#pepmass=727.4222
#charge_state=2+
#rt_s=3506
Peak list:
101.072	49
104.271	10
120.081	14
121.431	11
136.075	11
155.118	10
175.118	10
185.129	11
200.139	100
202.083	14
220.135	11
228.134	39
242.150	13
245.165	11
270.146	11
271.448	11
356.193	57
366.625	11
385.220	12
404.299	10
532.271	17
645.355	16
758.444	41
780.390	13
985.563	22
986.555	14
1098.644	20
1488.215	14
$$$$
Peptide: NLQLNLLLEQQK
Posterior probability: 0.99
Alternatives: none close
Mods: none
Intensity explained: 66%
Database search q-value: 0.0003
Species: Homo sapiens
Fragment ions: y4 532.27 | y5 +L 645.36 | y6 +L 758.44 | y8 +NL 985.56 | y9 +L 1098.64 | b2 +NL 228.13 | b3 +Q 356.19 | y3-H2O 385.22 | a2 200.14 | internal LQ 242.15 | Q immonium 101.07

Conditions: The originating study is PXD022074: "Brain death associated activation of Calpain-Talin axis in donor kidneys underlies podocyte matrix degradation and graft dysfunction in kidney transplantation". Origin (species): Homo sapiens. Experimental condition: run type: fraction series; material: kidney cortex biopsy, pooled; fraction: gel slice 03. Peptides were generated by digestion with trypsin. Acquisition was done on Q Exactive HF.